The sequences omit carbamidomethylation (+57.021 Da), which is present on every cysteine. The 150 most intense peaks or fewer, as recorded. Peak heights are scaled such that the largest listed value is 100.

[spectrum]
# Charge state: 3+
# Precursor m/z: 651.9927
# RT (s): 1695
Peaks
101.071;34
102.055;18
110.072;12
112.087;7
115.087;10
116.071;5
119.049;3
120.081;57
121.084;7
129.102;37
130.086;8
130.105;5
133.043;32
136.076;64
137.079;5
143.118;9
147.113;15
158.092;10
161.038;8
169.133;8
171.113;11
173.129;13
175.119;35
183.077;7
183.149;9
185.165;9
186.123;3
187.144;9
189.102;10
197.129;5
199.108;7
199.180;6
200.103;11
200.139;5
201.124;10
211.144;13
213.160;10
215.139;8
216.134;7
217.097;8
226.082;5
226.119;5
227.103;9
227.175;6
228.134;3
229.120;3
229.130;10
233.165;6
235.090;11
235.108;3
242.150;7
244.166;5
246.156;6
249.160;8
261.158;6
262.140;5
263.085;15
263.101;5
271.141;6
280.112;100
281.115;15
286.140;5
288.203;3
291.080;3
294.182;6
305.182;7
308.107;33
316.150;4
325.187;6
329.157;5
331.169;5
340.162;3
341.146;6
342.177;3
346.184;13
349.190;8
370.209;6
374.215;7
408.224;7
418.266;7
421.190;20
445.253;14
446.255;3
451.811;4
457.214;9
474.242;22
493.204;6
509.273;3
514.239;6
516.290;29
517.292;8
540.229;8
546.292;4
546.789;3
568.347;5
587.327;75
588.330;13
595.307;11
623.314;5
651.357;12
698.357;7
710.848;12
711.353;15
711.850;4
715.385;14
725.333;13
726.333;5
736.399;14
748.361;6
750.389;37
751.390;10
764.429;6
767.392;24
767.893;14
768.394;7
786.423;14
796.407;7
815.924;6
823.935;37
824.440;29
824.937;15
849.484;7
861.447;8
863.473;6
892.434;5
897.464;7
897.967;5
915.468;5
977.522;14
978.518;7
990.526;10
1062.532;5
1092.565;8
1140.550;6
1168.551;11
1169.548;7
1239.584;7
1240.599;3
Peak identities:
* 101.071 = Imm-Q
* 102.055 = Imm-E
* 112.087 = Imm-R-NH3
* 120.081 = Imm-F
* 121.084 = Imm-F isotope
* 133.043 = a1
* 158.092 = y1-NH3
* 173.129 = internal-LS-CO
* 175.119 = y1
* 199.180 = internal-LL-CO
* 200.103 = internal-AQ
* 201.124 = internal-LS
* 227.175 = internal-LL
* 229.130 = y2-NH3
* 233.165 = internal-FL-CO
* 235.108 = internal-DF-CO
* 246.156 = y2
* 261.158 = internal-FL
* 263.101 = internal-DF
* 271.141 = internal-AQA
* 280.112 = a2
* 281.115 = a2 isotope
* 308.107 = b2
* 342.177 = internal-AQAA
* 374.215 = y3
* 421.190 = b3
* 445.253 = y4
* 446.255 = y4 isotope
* 516.290 = y5
* 517.292 = y5 isotope
* 587.327 = y6
* 588.330 = y6 isotope
* 698.357 = y7-NH3
* 710.848 = y13(2+)
* 711.353 = y13(2+) isotope
* 711.850 = y13(2+) 2nd isotope
* 715.385 = y7
* 767.392 = y14(2+)
* 767.893 = y14(2+) isotope
* 768.394 = y14(2+) 2nd isotope
* 786.423 = y8
* 823.935 = y15(2+)
* 824.440 = y15(2+) isotope
* 824.937 = y15(2+) 2nd isotope
* 892.434 = b7
* 897.464 = y16(2+)
* 897.967 = y16(2+) isotope
* 915.468 = y9
* 1062.532 = y10
* 1140.550 = a9
* 1168.551 = b9
* 1169.548 = b9 isotope
* 1239.584 = b10
Candidate peptides:
- CFLLSRDFEAQAAAQAR	0.99
PTMs: only the fixed ones; Theoretical neutral mass: 1952.9527 Da; Error: +1.8 ppm; Intensity explained: 53%; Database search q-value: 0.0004; From protein: C-type lectin domain family 11 member A (CLEC11A, A0A9L0TE40); Taxon: Equus caballus; Neutral mass: 1952.956 Da; Residues whose order the peaks leave open: S5-D7
Probably co-isolated: IPPVNTNLENLYLQGNR/3 at m/z 652.35, with b2 211.144, y3 346.184, y4 474.242, b7 736.399, y6 750.389, b8 849.484, y7 863.473, y8 977.522, b10 1092.565

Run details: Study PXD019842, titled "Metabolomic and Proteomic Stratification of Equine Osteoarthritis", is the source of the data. Species: Equus caballus. Sample conditions: material: synovial fluid; extract: ProteoMiner depleted. The sample was digested using trypsin. For these measurements the instrument was Q Exactive.